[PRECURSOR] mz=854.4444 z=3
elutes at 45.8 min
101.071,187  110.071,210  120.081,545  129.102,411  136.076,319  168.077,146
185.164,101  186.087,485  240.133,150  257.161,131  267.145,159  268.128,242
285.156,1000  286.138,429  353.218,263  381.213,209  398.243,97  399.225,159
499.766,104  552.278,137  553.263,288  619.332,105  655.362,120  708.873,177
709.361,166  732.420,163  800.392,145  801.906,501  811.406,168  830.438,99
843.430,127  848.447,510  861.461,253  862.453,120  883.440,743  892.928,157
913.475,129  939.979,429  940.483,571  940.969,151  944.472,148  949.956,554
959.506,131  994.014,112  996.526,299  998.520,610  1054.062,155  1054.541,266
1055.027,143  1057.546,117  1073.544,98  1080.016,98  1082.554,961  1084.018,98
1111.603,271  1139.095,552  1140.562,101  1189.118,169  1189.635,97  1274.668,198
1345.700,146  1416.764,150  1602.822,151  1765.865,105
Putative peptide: QGVIGDLLYGEAAYIHELRGQMK 0.99
Modifications: none
Formula: C114H181N31O34S
Error: +0.2 ppm
Share of listed intensity explained: 72%
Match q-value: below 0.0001
Protein match: Glycosyl hydrolase family 109 protein 1 (Amuc_0017, B2UL75)
Position in protein: 220-242
Measured neutral mass: 2560.311 Da
Residues whose order the peaks leave open: Q1-G2, G5-D6, G10-E11, R19-K23
Fragment assignments: 101.071 a1, 110.071 imm H, 129.102 y1-18, 136.076 imm Y, 168.077 b2-18, 186.087 b2, 257.161 a3, 267.145 b3-18, 268.128 b3-17, 285.156 b3, 286.138 IGD internal, 381.213 b4-17, 398.243 b4, 399.225 IGDL internal, 499.766 y8^2, 552.278 b6-18, 553.263 b6-17, 619.332 y5, 708.873 y12^2, 732.420 y6, 801.906 y14^2, 848.447 precursor-18^3, 861.461 y7, 883.440 y15^2, 939.979 y16^2, 940.483 y16^2 M+1, 959.506 b9, 996.526 y17^2, 998.520 y8, 1073.544 y19-18^2, 1082.554 y19^2, 1111.603 y9, 1139.095 y20^2, 1274.668 y10, 1345.700 y11, 1602.822 y14, 1765.865 y15

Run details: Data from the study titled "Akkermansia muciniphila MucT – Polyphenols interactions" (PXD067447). The sample analysed here came from Akkermansia muciniphila ATCC BAA-835. Experimental condition: strain: MucT (ATCC BAA-835); material: cells; medium: basal medium; treatment: vehicle control; time: 21 h. Cleavage enzyme: trypsin. The spectra come from Orbitrap Exploris 480, and fragmentation was by HCD.